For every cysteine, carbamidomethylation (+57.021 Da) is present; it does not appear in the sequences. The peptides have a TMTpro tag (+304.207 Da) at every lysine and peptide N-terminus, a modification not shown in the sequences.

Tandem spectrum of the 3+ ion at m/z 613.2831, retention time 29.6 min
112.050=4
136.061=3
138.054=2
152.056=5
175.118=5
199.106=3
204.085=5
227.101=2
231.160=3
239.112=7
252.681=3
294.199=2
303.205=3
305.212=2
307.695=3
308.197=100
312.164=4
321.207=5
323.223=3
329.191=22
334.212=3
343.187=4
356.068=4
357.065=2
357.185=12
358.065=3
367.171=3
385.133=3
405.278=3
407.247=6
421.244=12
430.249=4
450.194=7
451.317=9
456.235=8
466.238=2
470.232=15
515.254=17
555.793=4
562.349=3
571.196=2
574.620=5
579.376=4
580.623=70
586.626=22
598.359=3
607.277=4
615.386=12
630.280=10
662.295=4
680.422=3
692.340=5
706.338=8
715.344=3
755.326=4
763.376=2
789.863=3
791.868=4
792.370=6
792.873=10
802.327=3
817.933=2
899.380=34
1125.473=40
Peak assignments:
m/z 175.118: y1
m/z 329.191: y3
m/z 515.254: y5
m/z 630.280: y6
m/z 802.327: y8
m/z 899.380: y9
m/z 450.194: y9++
m/z 1125.473: y11
m/z 231.160: b1++
m/z 357.185: b3++
m/z 470.232: b5++
m/z 662.295: b9++
m/z 755.326: b11++
m/z 312.164: y3-NH3
m/z 615.386: b3-H3PO4
m/z 308.197: b3-H3PO4++
m/z 421.244: b5-H3PO4++
m/z 555.793: b8-H3PO4++
m/z 706.338: b11-H3PO4++
m/z 580.623: precursor-H3PO4+++
m/z 607.277: precursor-H2O+++
m/z 199.106: int. PE-CO
m/z 227.101: int. PE
m/z 385.133: int. PGDD
m/z 571.196: int. PGDDGE
m/z 305.212: intact tag
Possible peptides: {"RAT(+79.97)PEPGDDGEPGR": "near certain"}
Monoisotopic mass: 1836.8328 Da; Mass error: -2.9 ppm; Explained intensity: 70%; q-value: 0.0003; Order not shown by the fragments: A2-T3, P4-E5, G7-D8, G10-E11, P12-G13

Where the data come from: The sample: fraction: 1. The peptides come from proteins digested with trypsin. Frag. method: HCD.